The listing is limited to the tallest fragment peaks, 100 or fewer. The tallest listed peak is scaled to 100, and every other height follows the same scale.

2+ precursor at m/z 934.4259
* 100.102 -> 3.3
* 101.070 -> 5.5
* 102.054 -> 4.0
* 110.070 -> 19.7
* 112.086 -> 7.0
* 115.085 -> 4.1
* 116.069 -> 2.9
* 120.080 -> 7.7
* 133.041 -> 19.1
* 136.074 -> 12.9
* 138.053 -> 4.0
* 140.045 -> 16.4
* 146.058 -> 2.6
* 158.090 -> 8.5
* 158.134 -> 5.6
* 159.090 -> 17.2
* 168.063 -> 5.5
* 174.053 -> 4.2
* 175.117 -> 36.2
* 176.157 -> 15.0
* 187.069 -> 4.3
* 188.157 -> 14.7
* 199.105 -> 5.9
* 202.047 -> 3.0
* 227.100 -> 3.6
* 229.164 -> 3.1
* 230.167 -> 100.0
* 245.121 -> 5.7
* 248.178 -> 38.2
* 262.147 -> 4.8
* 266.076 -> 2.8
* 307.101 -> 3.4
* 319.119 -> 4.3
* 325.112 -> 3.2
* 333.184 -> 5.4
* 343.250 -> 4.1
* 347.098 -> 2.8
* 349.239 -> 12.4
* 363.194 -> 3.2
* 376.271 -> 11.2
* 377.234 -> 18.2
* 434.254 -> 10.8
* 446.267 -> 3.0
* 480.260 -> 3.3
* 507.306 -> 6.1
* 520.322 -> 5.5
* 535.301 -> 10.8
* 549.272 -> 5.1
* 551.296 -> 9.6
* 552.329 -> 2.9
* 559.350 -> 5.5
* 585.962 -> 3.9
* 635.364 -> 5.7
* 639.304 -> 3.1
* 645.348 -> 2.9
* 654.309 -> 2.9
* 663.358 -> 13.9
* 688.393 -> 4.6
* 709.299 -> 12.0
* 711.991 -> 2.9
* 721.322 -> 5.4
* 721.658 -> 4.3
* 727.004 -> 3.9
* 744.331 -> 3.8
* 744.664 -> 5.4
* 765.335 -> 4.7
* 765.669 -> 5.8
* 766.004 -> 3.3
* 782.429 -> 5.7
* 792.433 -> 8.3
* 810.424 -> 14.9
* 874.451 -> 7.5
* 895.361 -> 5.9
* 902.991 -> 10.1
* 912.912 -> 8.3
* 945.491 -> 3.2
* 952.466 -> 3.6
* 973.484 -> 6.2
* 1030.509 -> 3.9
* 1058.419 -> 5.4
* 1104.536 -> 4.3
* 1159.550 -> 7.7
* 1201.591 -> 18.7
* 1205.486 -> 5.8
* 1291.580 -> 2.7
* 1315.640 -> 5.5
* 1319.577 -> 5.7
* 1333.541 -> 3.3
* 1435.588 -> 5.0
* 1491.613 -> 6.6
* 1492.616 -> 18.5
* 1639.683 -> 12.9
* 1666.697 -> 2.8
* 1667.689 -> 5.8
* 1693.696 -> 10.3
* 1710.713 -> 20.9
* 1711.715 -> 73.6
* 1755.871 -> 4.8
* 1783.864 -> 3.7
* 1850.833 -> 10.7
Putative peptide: [TMT6plex]-FGTQFYGEC[Carbamidomethyl]WTSR, secure, 99%
PTMs: a TMT 6/10/11-plex tag on the N-terminus and carbamidomethylation on C9; Molecular formula: C82[13C]4H119N20[15N]O24S; Calculated mass: 1866.8562 Da; Precursor mass error: -10.1 ppm; Share of listed intensity explained: 45%; Cleavages seen: 12 of 12; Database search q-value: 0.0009; Species: Nematostella vectensis; Observed mass: 1866.837 Da; Cleavage: one end was not made by the enzyme; Order taken from the database: none
Identified fragments: 101.070 (Q immonium), 102.054 (E immonium), 112.086 (R-NH3 immonium), 120.080 (F immonium), 133.041 (C(cam) immonium), 136.074 (Y immonium), 158.090 (y1-NH3), 159.090 (W immonium), 175.117 (y1), 230.167 (whole tag), 245.121 (y2-NH3), 262.147 (y2), 347.098 (internal GEC[Carbamidomethyl]), 349.239 (a1), 363.194 (y3), 377.234 (b1), 434.254 (b2), 507.306 (a3), 535.301 (b3), 549.272 (y4), 635.364 (a4), 645.348 (b4-H2O), 663.358 (b4), 709.299 (y5), 782.429 (a5), 810.424 (b5), 895.361 (y7), 945.491 (a6), 973.484 (b6), 1030.509 (b7), 1058.419 (y8), 1159.550 (b8), 1205.486 (y9), 1291.580 (a9), 1319.577 (b9), 1333.541 (y10), 1491.613 (y12)

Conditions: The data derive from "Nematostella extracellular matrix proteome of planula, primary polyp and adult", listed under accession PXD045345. The sample comes from Nematostella vectensis. Sample details: material: decellularized mesoglea (extracellular matrix). The peptides result from digestion with trypsin. Measured on Q Exactive.